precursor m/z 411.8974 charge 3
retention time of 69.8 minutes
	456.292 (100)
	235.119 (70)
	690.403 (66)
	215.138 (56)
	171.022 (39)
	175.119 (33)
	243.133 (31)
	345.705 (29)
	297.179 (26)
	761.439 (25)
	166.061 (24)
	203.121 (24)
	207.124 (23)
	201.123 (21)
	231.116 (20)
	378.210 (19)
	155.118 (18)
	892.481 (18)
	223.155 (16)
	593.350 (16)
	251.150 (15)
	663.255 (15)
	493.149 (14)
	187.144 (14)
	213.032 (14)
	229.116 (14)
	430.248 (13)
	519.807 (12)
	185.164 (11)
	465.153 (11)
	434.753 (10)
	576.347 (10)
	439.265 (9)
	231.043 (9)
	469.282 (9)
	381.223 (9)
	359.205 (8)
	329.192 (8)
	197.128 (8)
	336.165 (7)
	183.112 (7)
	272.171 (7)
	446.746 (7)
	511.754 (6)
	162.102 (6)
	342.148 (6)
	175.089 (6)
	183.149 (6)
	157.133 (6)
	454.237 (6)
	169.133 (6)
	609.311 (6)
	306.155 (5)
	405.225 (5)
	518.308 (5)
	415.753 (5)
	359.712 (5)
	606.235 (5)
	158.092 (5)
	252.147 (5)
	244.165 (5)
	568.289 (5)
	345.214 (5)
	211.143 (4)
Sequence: LEVMAPHPLAR, 99%
Modified residues: none
Molecular formula: C55H92N16O14S
Mass error: +0.3 ppm
Explained intensity: 60%
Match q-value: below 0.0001
Protein match: Acyl-CoA dehydrogenase family protein (SPOA0403, Q5LKH8)
Species: Ruegeria pomeroyi
Peaks accounted for: 175.119 y1, 456.292 y4, 593.350 y5, 297.179 y5^2, 690.403 y6, 345.705 y6^2, 761.439 y7, 381.223 y7^2, 892.481 y8, 446.746 y8^2, 243.133 b2, 158.092 y1-17, 439.265 y4-17, 215.138 a2, 183.149 int(PL-28), 201.123 int(EV-28), 203.121 int(VM-28), 207.124 int(PH-28), 211.143 int(PL), 229.116 int(EV), 231.116 int(VM), 235.119 int(PH), 306.155 int(APH)

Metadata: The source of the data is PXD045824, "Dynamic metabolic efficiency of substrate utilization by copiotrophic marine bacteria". Species listed for the study: Alteromonas macleodii and Ruegeria pomeroyi DSS-3. Conditions of this sample: strain: DSS-3; material: cells; medium: acetate. Proteins were proteolysed with trypsin. MS instrument: Orbitrap Fusion.